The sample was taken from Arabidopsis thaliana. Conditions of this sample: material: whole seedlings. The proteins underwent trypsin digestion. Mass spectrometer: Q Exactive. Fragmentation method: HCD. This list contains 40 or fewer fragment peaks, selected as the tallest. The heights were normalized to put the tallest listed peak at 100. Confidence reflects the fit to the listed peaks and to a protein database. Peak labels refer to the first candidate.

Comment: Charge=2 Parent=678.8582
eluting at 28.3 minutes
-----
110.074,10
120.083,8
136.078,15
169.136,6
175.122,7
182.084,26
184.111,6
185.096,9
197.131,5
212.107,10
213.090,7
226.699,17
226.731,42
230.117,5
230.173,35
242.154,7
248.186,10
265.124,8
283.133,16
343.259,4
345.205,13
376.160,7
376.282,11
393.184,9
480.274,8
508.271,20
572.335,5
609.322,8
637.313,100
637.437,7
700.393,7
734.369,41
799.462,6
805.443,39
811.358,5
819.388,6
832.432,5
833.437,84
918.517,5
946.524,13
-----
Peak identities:
b3 637.313
b5 833.437
b4 734.369
a5 805.443
intact tag 230.173
y1 182.084
b2 508.271
y2 283.133
immonium Y 136.078
b1 345.205
b6 946.524
int(QT-H2O) 212.107
y3-H2O 393.184
y2-H2O 265.124
a3 609.322
a2 480.274
int(IQ) 242.154
int(PV-CO) 169.136
int(QT) 230.117
a6 918.517
int(PV) 197.131
Top hit: (tmt)-DYEPVIQTY
P(correct): 99%
Formula: C60[13C]4H94N11[15N]O20 | Calculated mass: 1355.6812 Da | Share of listed intensity explained: 73% | Cleavages seen: 8 of 8 | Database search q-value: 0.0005